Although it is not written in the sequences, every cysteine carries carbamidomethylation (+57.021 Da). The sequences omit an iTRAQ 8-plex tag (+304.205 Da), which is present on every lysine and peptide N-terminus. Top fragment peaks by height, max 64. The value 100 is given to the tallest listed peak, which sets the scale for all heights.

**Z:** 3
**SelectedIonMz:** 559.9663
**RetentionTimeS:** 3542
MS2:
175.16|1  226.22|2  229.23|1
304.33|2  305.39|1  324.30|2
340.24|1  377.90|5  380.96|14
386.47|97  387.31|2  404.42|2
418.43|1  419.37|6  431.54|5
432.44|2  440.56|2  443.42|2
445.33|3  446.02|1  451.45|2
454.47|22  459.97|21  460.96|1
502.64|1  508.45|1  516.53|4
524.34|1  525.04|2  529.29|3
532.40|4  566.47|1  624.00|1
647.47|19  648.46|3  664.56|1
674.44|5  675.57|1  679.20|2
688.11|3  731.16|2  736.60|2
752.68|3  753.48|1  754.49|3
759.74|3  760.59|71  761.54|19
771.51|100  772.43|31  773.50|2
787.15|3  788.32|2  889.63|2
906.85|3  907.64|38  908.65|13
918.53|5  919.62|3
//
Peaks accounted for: y5 = 674.44; y6 +P = 771.51; y6++ = 386.47; y7 +F = 918.53; y7++ = 459.97; y8++ +L = 516.53; b1 +N = 419.37; b2 +I = 532.40; b3 +D = 647.47; b4 +L = 760.59; b4++ = 380.96; b5 +F = 907.64; b5++ = 454.47; b9++ = 688.11; b10++ +E = 752.68; y4-NH3 = 529.29; y6-NH3 = 754.49; b5-H2O++ = 445.33; b3 iso1 = 648.46; y5 iso1 = 675.57; b4 iso1 = 761.54; y6 iso1 = 772.43; b5 iso1 = 908.65; y7 iso1 = 919.62
Rank 1: NIDLFPQNQER (prob. 0.99)
Modifications: only the fixed ones | Formula: C66[13C]7H116N21[15N]O23 | Mass error: -1.1 ppm | Order not fixed by the main ion series: Q7-Q9

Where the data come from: The analysed material came from Rattus rattus. The sample: material: INS-1E insulinoma cells; strain: INS-1E. Protease: trypsin. Mass spectrometer: LTQ Orbitrap Velos. Fragmentation method: CID. Fragment masses are of low resolution, good to about 0.5 m/z.